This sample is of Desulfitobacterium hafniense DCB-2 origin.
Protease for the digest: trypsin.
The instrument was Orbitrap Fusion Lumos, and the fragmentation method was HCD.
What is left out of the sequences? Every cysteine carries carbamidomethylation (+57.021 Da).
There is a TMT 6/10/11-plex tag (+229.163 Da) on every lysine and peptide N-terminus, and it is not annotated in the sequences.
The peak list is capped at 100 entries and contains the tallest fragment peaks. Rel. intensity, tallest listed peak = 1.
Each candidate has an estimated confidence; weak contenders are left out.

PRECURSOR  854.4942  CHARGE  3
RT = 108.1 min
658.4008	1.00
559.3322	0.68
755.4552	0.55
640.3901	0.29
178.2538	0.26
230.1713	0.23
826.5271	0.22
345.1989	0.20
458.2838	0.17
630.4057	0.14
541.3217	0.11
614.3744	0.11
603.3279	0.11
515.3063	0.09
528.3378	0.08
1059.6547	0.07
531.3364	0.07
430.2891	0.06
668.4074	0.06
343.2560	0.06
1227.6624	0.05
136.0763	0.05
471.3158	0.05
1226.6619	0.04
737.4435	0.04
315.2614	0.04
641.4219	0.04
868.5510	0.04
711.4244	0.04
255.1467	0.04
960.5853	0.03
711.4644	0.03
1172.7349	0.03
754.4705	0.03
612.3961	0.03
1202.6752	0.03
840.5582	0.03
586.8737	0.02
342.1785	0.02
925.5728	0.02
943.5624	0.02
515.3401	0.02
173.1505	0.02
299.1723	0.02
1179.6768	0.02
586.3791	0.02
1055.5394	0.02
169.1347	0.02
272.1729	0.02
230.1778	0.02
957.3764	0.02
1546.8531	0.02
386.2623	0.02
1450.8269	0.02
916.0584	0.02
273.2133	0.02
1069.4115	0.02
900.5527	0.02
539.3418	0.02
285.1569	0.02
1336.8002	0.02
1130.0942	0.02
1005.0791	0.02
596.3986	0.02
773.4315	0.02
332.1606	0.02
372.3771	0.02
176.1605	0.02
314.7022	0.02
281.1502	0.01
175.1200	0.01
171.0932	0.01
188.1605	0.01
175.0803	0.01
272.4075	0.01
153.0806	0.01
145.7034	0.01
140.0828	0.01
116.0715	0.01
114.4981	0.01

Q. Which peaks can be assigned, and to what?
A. 175.1200 (y1 +R) | 272.1729 (y2 +P) | 603.3279 (y5 +PFS) | 960.5853 (y6 +K) | 1059.6547 (y7 +V) | 1172.7349 (y8 +I) | 586.8737 (y8++) | 668.4074 (y9++ +Y) | 1450.8269 (y10 +D) | 343.2560 (b1 +L) | 471.3158 (b2 +Q) | 528.3378 (b3 +G) | 641.4219 (b4 +L) | 868.5510 (b6 +NL) | 925.5728 (b7 +G) | 1226.6619 (b10 +ADD) | 255.1467 (y2-NH3) | 342.1785 (y3-NH3) | 943.5624 (y6-NH3) | 315.2614 (a1) | 840.5582 (a6) | 285.1569 (int. GLN) | 299.1723 (int. QGL) | 332.1606 (int. PFS) | 136.0763 (imm Y) | 230.1713 (cleaved tag) | 1227.6624 (b10 isotope)

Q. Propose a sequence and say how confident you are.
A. LQGLNLGADDYIVKPFSPR [0.99]

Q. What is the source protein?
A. Stage 0 sporulation protein A homolog (Dhaf_1367, B8G2A5), residues 87 to 105.

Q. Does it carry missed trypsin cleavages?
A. No missed cleavages.